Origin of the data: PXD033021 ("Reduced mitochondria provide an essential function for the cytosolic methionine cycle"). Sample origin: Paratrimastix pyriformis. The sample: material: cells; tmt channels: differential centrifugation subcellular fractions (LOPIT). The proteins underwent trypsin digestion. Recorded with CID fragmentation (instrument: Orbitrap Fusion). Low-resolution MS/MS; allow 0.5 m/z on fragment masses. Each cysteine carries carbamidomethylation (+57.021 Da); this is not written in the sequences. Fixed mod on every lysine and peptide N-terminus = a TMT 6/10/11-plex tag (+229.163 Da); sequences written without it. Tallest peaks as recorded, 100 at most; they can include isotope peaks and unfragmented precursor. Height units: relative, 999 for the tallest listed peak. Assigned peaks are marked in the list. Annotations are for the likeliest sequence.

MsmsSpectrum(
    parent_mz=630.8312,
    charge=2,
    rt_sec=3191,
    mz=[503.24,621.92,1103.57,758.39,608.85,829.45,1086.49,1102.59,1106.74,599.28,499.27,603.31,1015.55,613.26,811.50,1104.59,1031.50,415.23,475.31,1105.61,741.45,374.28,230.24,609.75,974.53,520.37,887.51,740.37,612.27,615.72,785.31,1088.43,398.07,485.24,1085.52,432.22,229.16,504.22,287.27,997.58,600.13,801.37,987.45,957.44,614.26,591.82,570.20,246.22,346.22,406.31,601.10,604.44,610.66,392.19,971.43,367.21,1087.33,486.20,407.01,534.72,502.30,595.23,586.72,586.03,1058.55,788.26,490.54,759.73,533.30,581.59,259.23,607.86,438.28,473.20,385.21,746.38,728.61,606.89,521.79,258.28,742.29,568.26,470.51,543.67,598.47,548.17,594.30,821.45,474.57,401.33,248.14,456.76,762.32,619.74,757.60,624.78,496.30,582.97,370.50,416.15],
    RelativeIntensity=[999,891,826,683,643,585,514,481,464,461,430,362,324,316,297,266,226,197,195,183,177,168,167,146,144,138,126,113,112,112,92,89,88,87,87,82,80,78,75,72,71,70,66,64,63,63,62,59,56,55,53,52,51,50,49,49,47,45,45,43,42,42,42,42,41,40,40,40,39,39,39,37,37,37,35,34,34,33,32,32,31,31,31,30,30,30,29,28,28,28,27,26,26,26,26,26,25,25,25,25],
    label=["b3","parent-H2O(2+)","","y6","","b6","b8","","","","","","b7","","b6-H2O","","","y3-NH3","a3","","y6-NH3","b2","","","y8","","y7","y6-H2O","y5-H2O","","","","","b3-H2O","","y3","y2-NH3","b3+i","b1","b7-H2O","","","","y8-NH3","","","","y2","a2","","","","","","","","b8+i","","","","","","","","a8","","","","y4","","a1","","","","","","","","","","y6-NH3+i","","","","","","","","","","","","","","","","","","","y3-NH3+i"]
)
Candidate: GSEQPTWAR (0.99)
Elemental formula: C52[13C]4H86N15[15N]O17
Mass error: +1.4 ppm
Explained intensity: 46%
Bond coverage: 7 of 8
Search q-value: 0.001
Source protein: EF-hand domain-containing protein (PAPYR_8418, A0ABQ8UE53)
Protein's organism: Paratrimastix pyriformis
Stretches of unproven order: Q4-P5